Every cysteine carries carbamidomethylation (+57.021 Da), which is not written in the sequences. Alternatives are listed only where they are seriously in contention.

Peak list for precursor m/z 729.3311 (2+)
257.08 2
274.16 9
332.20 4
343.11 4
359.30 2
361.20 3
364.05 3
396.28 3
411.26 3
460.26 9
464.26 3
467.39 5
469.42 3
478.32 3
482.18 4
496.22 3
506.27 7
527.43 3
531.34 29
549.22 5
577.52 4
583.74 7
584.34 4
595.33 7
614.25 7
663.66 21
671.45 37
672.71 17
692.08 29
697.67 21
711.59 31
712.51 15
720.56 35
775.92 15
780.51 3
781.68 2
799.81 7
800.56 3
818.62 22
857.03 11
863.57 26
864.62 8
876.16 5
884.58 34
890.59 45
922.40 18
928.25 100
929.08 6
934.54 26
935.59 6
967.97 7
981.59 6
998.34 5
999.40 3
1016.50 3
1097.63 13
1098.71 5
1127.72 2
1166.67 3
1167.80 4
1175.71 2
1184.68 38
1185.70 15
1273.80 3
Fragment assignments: 274.16: b2, 332.20: y2, 361.20: b3, 460.26: y3, 496.22: a4, 506.27: b4-H2O, 531.34: y4, 595.33: b5, 672.71: y11²⁺, 720.56: parent-H2O²⁺, 780.51: b7, 863.57: y7, 864.62: y7 M+1, 934.54: y8, 935.59: y8 M+1, 981.59: b9-NH3, 1097.63: y9, 1098.71: y9 M+1, 1166.67: y10-H2O, 1184.68: y10, 1185.70: y10 M+1
Putative IDs: {"ICSYAQGFAQM[Oxidation]R[Label:13C(6)15N(4)]": "confident"}
Mods: oxidation on M11 and a heavy SILAC label on R12 | Precursor error: +0.7 ppm | Intensity explained: 34% | Cleavages seen: 9 of 11 | Protein match: 6-phosphogluconate dehydrogenase, decarboxylating (gnd, Q931R3)

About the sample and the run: Origin (species): Staphylococcus aureus subsp. aureus str. Newman. Recorded for this sample: strain: Newman; material: cells; medium: chemically defined medium without methionine; treatment: methionine addition after methionine deprivation; dose: 10 mM methionine. Proteins were subjected to digestion with trypsin. Fragments were measured at unit resolution, so match them within 0.5 m/z.